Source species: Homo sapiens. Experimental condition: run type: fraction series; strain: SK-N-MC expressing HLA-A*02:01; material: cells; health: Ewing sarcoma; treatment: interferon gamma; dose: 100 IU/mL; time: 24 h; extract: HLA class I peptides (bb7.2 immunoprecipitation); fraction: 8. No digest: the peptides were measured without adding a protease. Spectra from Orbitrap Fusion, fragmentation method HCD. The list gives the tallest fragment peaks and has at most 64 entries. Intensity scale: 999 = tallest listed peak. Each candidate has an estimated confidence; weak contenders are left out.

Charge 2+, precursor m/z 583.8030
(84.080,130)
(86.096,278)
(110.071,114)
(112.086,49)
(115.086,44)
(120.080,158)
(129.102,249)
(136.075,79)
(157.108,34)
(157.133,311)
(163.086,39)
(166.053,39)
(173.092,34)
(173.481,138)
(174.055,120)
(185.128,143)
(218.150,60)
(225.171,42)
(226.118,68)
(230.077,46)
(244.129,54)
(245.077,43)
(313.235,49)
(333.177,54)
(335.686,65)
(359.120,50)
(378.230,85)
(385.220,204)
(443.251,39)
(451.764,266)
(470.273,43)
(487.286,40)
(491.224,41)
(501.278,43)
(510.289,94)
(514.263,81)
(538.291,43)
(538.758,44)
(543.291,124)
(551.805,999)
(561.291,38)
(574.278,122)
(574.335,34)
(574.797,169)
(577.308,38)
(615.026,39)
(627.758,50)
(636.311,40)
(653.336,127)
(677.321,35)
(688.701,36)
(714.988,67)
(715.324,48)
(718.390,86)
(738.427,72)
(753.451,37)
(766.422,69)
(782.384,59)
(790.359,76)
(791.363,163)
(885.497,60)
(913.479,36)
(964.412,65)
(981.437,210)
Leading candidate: RLDERIFAM(+15.99)
P(correct): 95%
Could also be: none in contention
Formula: C50H83N15O15S
Theoretical neutral mass: 1165.5914 Da
Source protein: Protein transport protein Sec24A (SEC24A, O95486)
Protein positions: 919-927
Organism: Homo sapiens
Neutral mass: 1165.591 Da
Fragment ions:
  551.805 precursor-CH4SO^2
  86.096 imm L/I
  385.220 b3
  574.797 precursor-H2O^2
  120.080 imm F
  653.336 y5
  718.390 y6-CH4SO
  514.263 b4
  766.422 b6-NH3
  335.686 b5^2
  782.384 y6
  112.086 imm R-NH3
  501.278 b8^2
  636.311 y5-NH3
  166.053 y1
  913.479 b7-NH3
  173.092 y2-CH4SO